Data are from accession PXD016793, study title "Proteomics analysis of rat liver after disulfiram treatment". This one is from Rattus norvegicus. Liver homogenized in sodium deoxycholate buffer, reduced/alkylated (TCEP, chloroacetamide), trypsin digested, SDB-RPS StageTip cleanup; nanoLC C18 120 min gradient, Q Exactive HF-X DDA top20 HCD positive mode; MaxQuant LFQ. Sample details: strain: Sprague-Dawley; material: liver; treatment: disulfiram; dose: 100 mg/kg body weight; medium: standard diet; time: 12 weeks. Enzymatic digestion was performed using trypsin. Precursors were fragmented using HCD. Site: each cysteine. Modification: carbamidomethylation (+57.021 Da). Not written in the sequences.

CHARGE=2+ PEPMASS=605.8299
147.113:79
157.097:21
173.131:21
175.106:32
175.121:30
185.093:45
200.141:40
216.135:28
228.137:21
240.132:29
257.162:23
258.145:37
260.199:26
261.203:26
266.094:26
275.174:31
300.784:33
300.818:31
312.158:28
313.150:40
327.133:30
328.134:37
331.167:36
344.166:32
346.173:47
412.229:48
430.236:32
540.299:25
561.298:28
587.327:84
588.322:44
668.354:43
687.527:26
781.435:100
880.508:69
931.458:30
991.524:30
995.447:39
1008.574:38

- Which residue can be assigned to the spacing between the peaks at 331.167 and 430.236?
  Gap of 99.069 observed, consistent with residue mass 99.068 for valine (V).

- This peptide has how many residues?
  Number of residues: 10.

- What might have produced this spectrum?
  - TTQVIQQHQK 99%

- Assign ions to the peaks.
  147.113 y1, 175.106 a2, 185.093 b2-H2O, 200.141 int QV-CO, 228.137 int QV, 257.162 y2-H2O, 258.145 y2-NH3, 275.174 y2, 313.150 b3-H2O, 331.167 b3, 412.229 y3, 430.236 b4, 540.299 y4, 668.354 y5, 781.435 y6, 880.508 y7, 991.524 y8-NH3, 1008.574 y8